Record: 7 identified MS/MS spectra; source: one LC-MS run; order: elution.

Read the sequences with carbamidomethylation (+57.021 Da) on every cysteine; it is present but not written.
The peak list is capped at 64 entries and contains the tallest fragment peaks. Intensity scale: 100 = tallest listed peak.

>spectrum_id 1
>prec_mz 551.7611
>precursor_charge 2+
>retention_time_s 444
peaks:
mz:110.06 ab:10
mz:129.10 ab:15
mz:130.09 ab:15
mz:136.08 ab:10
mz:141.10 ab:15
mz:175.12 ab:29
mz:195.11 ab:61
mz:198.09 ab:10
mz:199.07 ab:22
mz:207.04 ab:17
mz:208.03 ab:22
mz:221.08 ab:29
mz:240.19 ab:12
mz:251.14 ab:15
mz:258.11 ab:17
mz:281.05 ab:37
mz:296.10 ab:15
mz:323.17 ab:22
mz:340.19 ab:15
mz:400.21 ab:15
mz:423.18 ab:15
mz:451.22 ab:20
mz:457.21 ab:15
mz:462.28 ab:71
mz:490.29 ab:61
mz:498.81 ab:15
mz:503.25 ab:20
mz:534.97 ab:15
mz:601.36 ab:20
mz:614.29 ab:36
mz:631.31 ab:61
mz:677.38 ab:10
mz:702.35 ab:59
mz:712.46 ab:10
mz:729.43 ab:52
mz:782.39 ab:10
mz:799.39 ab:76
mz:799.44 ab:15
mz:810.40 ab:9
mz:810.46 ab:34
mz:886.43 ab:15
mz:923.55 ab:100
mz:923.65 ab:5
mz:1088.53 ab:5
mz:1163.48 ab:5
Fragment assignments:
  175.12 y1
  199.07 b2-H2O
  400.21 y7^2
  503.25 y4
  614.29 y5-NH3
  631.31 y5
  702.35 y6
  782.39 y7-NH3
  799.39 y7
  886.43 y8
Best match: ESSPAQEQAR 0.99
Formula: C43H71N15O19; Theoretical neutral mass: 1101.5051 Da; Share of listed intensity explained: 30%; Backbone bonds with an ion: 6 of 9; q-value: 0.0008

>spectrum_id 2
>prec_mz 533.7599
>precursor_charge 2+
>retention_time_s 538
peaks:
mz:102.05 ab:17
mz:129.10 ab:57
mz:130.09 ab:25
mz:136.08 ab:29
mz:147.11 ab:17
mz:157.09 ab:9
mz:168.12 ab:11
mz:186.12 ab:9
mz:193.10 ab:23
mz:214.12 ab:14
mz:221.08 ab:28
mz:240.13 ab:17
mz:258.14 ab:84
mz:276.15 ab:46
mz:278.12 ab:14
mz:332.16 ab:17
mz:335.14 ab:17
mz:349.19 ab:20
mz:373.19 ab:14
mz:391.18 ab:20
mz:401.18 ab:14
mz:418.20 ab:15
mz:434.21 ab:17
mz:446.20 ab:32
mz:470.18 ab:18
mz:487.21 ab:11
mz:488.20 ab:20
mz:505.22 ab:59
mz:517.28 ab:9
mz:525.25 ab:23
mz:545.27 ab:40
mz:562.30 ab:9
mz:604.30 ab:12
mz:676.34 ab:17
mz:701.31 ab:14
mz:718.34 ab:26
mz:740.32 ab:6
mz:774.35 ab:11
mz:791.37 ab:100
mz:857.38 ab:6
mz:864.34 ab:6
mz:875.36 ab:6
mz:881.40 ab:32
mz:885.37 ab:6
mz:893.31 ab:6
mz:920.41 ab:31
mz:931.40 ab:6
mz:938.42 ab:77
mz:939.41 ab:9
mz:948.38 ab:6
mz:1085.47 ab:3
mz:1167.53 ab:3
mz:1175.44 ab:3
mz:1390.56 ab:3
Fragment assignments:
  102.05 imm. E
  129.10 y1-H2O
  130.09 y1-NH3
  136.08 imm. Y
  147.11 y1
  186.12 b2
  214.12 int(NV)
  258.14 y2-H2O
  276.15 y2
  332.16 b3-NH3
  349.19 b3
  391.18 y3
  434.21 int(GYNV)
  446.20 b4-NH3
  487.21 y4-H2O
  488.20 y4-NH3
  505.22 y4
  525.25 parent-NH3^2
  545.27 b5-NH3
  562.30 b5
  604.30 y5
  676.34 b6
  701.31 y6-NH3
  718.34 y6
  774.35 b7-NH3
  791.37 b7
  881.40 y7
  920.41 b8
  938.42 y8
Best match: KGYNVNDEK 0.99
Formula: C45H71N13O17; Theoretical neutral mass: 1065.5091 Da; Share of listed intensity explained: 78%; Backbone bonds with an ion: 8 of 8; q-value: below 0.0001

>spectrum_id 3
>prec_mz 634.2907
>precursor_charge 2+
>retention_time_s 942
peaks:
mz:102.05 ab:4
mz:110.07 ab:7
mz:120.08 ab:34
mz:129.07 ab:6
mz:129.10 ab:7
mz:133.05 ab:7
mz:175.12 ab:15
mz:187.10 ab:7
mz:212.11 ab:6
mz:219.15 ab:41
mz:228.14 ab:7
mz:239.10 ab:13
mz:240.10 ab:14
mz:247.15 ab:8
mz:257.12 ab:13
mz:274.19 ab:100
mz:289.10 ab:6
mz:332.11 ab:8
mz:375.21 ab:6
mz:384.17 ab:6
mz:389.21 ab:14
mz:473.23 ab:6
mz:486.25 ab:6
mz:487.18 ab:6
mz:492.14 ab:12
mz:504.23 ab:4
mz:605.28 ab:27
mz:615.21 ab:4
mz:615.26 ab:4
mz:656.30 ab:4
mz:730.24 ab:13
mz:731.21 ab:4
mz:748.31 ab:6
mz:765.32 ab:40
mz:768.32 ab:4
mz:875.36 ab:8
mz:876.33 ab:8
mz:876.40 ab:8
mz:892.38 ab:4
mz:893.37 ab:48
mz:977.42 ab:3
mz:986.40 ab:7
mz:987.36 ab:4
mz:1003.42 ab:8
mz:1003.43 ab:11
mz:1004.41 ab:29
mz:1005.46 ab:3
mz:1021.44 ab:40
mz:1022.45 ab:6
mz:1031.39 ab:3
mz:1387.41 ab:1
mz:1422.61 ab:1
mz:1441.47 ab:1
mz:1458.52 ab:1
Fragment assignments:
  120.08 imm. F
  175.12 y1
  219.15 a2
  247.15 b2
  257.12 int(QQ)
  274.19 y2
  375.21 b3
  389.21 y3
  504.23 y4
  605.28 y5
  765.32 y6
  875.36 y7-H2O
  876.33 y7-NH3
  893.37 y7
  1003.42 y8-H2O
  1004.41 y8-NH3
  1021.44 y8
Best match: FVQQCTDDVR 0.99
Formula: C52H82N16O19S; Theoretical neutral mass: 1266.5663 Da; Share of listed intensity explained: 67%; Backbone bonds with an ion: 8 of 9; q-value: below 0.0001

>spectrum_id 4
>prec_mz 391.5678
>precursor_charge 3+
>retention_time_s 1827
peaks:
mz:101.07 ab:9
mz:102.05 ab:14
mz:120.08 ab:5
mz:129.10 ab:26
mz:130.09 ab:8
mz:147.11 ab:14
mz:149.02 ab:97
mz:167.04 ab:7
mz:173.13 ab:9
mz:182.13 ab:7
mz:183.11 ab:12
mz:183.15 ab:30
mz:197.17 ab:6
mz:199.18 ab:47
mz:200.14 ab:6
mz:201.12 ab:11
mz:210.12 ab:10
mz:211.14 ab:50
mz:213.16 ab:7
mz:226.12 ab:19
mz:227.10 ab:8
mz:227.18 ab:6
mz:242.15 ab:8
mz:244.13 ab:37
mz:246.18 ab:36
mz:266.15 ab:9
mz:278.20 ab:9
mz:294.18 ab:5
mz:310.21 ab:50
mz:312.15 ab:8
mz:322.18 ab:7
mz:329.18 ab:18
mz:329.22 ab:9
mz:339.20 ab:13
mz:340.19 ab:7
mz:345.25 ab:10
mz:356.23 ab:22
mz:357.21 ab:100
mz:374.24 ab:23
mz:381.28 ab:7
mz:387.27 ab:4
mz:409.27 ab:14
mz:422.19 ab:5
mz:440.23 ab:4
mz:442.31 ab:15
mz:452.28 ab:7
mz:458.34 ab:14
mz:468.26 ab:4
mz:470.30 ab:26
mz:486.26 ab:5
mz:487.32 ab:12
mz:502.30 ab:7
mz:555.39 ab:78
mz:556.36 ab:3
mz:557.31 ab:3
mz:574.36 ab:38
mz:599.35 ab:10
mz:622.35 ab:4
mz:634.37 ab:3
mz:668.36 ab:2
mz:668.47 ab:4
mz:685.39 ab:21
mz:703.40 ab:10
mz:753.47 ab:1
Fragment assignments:
  102.05 imm. E
  129.10 y1-H2O
  147.11 y1
  226.12 b2-H2O
  227.10 b2-NH3
  244.13 b2
  246.18 y2
  329.18 int(SIQ)
  329.22 a3
  339.20 b3-H2O
  340.19 b3-NH3
  356.23 y3-H2O
  357.21 b3
  374.24 y3
  442.31 a4
  452.28 b4-H2O
  470.30 b4
  487.32 y4
  574.36 y5
  599.35 b5
  668.36 b6-H2O
  685.39 y6-H2O
  703.40 y6
Best match: KDILESIQVK 0.99
Formula: C52H93N13O17; Theoretical neutral mass: 1171.6812 Da; Share of listed intensity explained: 45%; Backbone bonds with an ion: 8 of 9; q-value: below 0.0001

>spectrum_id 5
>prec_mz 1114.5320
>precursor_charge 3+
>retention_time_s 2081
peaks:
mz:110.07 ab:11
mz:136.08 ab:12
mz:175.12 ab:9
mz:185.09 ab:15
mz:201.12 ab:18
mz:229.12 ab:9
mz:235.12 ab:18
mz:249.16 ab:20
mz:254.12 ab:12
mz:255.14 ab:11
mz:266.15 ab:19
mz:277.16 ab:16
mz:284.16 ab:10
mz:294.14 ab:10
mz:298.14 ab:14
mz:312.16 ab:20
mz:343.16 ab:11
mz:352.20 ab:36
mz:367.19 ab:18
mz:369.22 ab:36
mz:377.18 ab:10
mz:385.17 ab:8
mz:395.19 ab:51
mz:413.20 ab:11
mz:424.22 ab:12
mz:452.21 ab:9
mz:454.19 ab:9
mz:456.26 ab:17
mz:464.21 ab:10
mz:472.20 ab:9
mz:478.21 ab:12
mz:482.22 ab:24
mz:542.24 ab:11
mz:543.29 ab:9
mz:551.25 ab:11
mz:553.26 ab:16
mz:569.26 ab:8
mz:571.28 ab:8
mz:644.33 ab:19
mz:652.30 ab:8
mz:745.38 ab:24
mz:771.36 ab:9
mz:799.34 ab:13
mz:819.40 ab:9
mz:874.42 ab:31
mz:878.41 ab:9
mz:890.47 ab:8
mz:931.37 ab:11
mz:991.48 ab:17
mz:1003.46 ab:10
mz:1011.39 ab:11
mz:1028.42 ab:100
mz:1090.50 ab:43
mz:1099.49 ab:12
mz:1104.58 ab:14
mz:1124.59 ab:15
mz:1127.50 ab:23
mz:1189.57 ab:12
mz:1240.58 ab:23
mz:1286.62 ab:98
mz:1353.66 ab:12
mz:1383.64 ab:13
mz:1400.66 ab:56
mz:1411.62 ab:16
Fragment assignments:
  175.12 y1
  201.12 a2
  229.12 b2
  255.14 y2-NH3
  266.15 int(APP)
  284.16 int(PVS)
  298.14 int(PAE)
  312.16 b3-H2O
  352.20 y3-NH3
  369.22 y3
  385.17 int(PAES)
  395.19 int(PPAE)
  413.20 b4-H2O
  456.26 y4
  472.20 int(PAESS)
  482.22 int(PPAES)
  542.24 int(PVSEE)
  543.29 y5
  571.28 b6-H2O
  644.33 y6
  745.38 y7
  874.42 y8
  1003.46 y9
  1090.50 y10
  1189.57 y11
  1240.58 b13-H2O
  1286.62 y12
  1383.64 y13-NH3
  1400.66 y13
Best match: EVTTSAPPAESSTENDVLINPVSEETTSSPPR 0.90
Formula: C139H225N37O58; Theoretical neutral mass: 3340.5794 Da; Share of listed intensity explained: 56%; Backbone bonds with an ion: 13 of 31; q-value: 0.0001

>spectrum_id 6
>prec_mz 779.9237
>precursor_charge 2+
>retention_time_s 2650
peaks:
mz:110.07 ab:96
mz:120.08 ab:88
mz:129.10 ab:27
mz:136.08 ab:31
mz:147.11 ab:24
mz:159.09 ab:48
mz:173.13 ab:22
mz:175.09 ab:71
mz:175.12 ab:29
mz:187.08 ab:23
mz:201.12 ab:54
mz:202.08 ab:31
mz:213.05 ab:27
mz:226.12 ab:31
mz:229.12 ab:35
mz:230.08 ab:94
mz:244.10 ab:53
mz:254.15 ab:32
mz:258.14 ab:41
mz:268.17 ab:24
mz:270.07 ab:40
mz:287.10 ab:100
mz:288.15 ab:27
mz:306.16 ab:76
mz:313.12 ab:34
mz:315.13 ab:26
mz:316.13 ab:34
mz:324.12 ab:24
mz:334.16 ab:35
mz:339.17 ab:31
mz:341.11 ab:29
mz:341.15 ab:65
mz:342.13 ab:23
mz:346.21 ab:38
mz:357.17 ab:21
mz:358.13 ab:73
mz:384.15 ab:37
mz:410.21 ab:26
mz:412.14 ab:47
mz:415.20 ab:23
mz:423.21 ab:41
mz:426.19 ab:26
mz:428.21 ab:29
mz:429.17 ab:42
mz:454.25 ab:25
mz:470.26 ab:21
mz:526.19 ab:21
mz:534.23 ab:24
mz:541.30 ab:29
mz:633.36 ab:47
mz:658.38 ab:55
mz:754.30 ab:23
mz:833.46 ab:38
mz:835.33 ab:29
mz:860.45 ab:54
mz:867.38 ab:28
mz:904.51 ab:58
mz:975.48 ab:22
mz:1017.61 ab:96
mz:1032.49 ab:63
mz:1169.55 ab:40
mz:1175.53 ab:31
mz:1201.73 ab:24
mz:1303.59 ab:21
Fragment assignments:
  129.10 y1-H2O
  147.11 y1
  202.08 a2
  213.05 b2-NH3
  230.08 b2
  244.10 int(DGA)
  258.14 y2-NH3
  270.07 b3-NH3
  287.10 b3
  315.13 int(DGAA)
  341.11 b4-NH3
  346.21 y3
  358.13 b4
  412.14 b5-NH3
  429.17 b5
  633.36 y6
  833.46 y8
  904.51 y9
  1017.61 y10
  1201.73 y12
Best match: NDGAAILATVSSIAQK 0.99
Formula: C66H115N19O24; Theoretical neutral mass: 1557.8362 Da; Share of listed intensity explained: 37%; Backbone bonds with an ion: 10 of 15; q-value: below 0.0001

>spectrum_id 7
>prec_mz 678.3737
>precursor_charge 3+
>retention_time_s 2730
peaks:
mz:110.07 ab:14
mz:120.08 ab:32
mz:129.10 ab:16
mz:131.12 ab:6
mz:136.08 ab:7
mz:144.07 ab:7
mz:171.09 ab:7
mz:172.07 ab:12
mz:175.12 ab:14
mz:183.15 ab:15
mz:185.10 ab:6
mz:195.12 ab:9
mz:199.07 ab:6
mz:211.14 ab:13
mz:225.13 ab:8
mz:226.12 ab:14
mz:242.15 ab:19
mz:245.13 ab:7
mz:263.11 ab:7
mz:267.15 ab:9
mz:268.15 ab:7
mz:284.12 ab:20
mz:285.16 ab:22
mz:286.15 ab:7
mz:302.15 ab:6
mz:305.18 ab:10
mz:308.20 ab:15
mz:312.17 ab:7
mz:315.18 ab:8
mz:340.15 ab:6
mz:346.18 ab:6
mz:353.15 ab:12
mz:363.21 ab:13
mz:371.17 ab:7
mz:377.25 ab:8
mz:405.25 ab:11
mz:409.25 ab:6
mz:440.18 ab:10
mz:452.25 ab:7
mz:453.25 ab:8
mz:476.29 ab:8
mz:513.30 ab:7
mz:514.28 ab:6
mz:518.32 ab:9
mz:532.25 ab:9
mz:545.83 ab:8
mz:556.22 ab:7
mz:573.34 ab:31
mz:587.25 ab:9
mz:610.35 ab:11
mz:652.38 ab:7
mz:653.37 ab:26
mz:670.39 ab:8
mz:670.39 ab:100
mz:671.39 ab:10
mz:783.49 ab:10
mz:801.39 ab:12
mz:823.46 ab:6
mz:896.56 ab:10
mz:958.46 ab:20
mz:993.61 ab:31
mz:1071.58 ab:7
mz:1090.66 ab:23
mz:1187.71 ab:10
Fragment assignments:
  120.08 imm. F
  175.12 y1
  242.15 b2
  245.13 y2-NH3
  284.12 int(PGE)
  302.15 int(FPG)
  308.20 int(PPL)
  346.18 y3-NH3
  405.25 int(PPPL)
  409.25 int(PPIT)
  476.29 y4
  545.83 y10^2
  573.34 y5
  652.38 y6-H2O
  653.37 y6-NH3
  670.39 y6
  896.56 y8
  993.61 y9
  1090.66 y10
  1187.71 y11
Best match: IQFPGESSPPPLLPPITSR 0.99
Formula: C94H149N23O27; Theoretical neutral mass: 2032.0993 Da; Share of listed intensity explained: 37%; Backbone bonds with an ion: 9 of 18; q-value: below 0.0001

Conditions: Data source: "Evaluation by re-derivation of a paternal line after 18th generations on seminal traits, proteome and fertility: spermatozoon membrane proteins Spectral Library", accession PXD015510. This one is from Oryctolagus cuniculus cuniculus. Sample conditions: strain: paternal line R; material: spermatozoa. Enzyme used for proteolysis: trypsin. Acquired on TripleTOF 5600.